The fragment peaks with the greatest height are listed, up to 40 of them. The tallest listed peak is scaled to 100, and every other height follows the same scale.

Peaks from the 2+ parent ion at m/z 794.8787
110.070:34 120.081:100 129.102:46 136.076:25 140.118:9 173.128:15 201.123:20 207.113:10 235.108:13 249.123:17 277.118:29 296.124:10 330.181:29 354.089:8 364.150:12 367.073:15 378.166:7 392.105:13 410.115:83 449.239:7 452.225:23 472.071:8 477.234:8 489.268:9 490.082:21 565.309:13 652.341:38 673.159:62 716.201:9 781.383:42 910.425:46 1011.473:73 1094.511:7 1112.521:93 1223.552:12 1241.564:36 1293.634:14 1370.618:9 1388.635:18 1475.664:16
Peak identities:
296.12 → y(2) +NY
452.23 → y(3) +R
565.31 → y(4) +L
652.34 → y(5) +S
781.38 → y(6) +E
910.43 → y(7) +E
1011.47 → y(8) +T
1112.52 → y(9) +T
1241.56 → y(10) +E
1388.64 → y(11) +F
1475.66 → y(12) +S
201.12 → b(2) +LS
477.23 → b(4) +FE
1293.63 → b(11)
1094.51 → y(9)-18
1223.55 → y(10)-18
1370.62 → y(11)-18
330.18 → b(3)-18
173.13 → a(2)
449.24 → a(4)
207.11 → int. SF-28
235.11 → int. SF
249.12 → int. FE-28
277.12 → int. FE
364.15 → int. SFE
378.17 → int. FET
120.08 → immonium F
136.08 → immonium Y
Best match: LSFETTEESLRNY
Assignment confidence: 99%
Lower-ranked matches: -
Mods: none; Molecular formula: C69H105N17O26; Calculated mass: 1587.7417 Da; Precursor mass error: +0.7 ppm; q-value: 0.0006; Protein: Heterogeneous nuclear ribonucleoproteins A2/B1 (HNRNPA2B1, P22626); Protein positions: 28-40; Taxon: Homo sapiens; Order not fixed by the main ion series: N12-Y13

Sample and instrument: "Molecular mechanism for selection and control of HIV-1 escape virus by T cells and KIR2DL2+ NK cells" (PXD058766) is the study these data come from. Species in the dataset: Homo sapiens and Human immunodeficiency virus 1. Experimental condition: strain: CD4.221-C*12:02; material: B lymphoblastoid cells; treatment: HIV-1 NL4-3 PolV472A infection; genotype: virus Pol V472A mutant; time: 3 days post infection; extract: HLA class I peptides (W6/32 immunoprecipitation); fraction: even fraction pool. Undigested sample; no protease applied. Acquisition was done on Q Exactive HF.